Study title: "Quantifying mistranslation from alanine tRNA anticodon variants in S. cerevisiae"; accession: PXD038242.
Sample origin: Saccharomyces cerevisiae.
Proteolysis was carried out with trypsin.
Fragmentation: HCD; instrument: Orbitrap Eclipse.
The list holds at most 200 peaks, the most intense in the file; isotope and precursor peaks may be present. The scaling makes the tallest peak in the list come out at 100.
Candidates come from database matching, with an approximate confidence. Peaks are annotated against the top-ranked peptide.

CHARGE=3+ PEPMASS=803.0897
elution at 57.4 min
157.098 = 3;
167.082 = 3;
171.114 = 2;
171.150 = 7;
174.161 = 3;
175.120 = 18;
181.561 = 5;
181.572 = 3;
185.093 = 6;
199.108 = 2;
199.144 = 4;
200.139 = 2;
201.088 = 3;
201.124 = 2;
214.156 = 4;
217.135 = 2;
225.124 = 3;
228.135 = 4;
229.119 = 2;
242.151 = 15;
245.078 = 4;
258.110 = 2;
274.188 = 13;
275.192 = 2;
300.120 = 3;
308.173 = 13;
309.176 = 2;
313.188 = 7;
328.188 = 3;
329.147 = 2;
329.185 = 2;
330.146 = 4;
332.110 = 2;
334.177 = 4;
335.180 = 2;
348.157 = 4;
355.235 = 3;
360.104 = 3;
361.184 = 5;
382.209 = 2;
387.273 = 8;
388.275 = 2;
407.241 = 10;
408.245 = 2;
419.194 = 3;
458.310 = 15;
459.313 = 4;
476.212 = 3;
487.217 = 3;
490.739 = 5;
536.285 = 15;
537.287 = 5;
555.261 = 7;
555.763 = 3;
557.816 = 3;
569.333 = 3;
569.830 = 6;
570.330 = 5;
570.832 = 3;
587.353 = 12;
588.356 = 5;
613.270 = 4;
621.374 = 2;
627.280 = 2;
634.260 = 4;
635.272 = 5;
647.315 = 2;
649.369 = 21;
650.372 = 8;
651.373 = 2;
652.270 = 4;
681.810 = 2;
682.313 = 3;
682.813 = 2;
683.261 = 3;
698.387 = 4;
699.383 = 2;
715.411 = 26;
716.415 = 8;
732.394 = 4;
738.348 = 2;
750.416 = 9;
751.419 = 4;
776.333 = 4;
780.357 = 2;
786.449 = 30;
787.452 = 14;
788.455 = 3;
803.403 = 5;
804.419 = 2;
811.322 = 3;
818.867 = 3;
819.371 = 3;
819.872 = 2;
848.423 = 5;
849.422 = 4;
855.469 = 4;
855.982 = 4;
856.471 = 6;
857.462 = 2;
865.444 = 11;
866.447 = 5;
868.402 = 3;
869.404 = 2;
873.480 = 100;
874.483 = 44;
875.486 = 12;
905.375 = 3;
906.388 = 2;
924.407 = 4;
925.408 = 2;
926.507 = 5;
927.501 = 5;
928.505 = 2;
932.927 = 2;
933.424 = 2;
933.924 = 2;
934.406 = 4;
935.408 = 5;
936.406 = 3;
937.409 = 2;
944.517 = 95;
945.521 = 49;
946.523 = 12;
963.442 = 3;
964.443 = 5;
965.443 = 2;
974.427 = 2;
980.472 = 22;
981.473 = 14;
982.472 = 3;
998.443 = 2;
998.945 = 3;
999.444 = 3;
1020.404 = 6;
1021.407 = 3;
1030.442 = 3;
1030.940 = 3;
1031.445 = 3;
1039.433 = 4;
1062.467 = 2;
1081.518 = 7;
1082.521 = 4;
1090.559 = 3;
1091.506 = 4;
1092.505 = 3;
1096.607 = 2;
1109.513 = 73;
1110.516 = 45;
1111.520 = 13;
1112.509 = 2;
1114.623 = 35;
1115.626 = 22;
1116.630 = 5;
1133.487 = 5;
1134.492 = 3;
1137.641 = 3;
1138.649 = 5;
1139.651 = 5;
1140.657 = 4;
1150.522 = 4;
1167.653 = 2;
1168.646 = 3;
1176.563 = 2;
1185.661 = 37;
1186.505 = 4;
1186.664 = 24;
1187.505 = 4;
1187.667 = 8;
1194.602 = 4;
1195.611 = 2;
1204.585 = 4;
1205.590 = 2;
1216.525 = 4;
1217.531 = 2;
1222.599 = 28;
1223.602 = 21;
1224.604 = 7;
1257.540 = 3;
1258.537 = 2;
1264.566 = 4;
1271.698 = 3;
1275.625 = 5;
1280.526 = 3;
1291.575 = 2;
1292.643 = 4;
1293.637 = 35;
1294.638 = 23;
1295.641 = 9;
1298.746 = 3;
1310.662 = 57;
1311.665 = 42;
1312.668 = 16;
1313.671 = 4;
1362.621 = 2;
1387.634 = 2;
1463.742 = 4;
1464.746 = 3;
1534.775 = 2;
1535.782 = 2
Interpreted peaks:
y1: 175.120
y2: 274.188
y3: 387.273
y4: 458.310
y5: 587.353
y6: 715.411
y7: 786.449
y8: 873.480
y9: 944.517
y10: 1114.623
y10++: 557.816
y11: 1185.661
y12: 1298.746
b2: 308.173
b3: 407.241
b4: 536.285
b5: 649.369
b6: 750.416
b7: 865.444
b8: 980.472
b8++: 490.739
b9: 1109.513
b9++: 555.261
b10: 1222.599
b11: 1293.637
b11++: 647.315
b12: 1463.742
b13: 1534.775
y6-NH3: 698.387
y8-H2O: 855.469
y9-H2O: 926.507
y10-H2O: 1096.607
y11-H2O: 1167.653
y11-NH3: 1168.646
b7-NH3: 848.423
b8-NH3: 963.442
b9-H2O: 1091.506
b10-H2O: 1204.585
b11-H2O: 1275.625
a5: 621.374
a9: 1081.518
a10: 1194.602
internal-EA: 201.088
internal-VE-CO: 201.124
internal-AK(+42.01)-CO: 214.156
internal-VE: 229.119
internal-AK(+42.01): 242.151
internal-DE: 245.078
internal-QE: 258.110
internal-AK(+42.01)A: 313.188
internal-AQE: 329.147
internal-K(+42.01)AS: 329.185
internal-TDD: 332.110
internal-IAK(+42.01): 355.235
internal-DDE: 360.104
y2 iso1: 275.192
b2 iso1: 309.176
y3 iso1: 388.275
b3 iso1: 408.245
y4 iso1: 459.313
b4 iso1: 537.287
b9++ iso1: 555.763
y5 iso1: 588.356
b5 iso1: 650.372
b5 iso2: 651.373
y6 iso1: 716.415
b6 iso1: 751.419
y7 iso1: 787.452
y7 iso2: 788.455
b7-NH3 iso1: 849.422
b7 iso1: 866.447
y8 iso1: 874.483
y8 iso2: 875.486
y9 iso1: 945.521
y9 iso2: 946.523
b8 iso1: 981.473
b8 iso2: 982.472
a9 iso1: 1082.521
b9-H2O iso1: 1092.505
b9 iso1: 1110.516
b9 iso2: 1111.520
y10 iso1: 1115.626
y10 iso2: 1116.630
y11 iso1: 1186.664
y11 iso2: 1187.667
a10 iso1: 1195.611
b10-H2O iso1: 1205.590
b10 iso1: 1223.602
b10 iso2: 1224.604
b11 iso1: 1294.638
b11 iso2: 1295.641
b12 iso1: 1464.746
b13 iso1: 1535.782
Matches:
#1 K(+42.01)HVEITDDEIAK(+42.01)ASAQEAIVR, 90%
Modifications: acetylation on K1 and acetylation on K12
Chemical formula: C103H171N29O37
Calculated mass: 2406.2391 Da
Error: +3.4 ppm
Share of listed intensity explained: 72%
Protein: Adenylosuccinate lyase (ADE13, Q05911)
Position in protein: 62-82
Taxon: Saccharomyces cerevisiae
Neutral mass: 2406.247 Da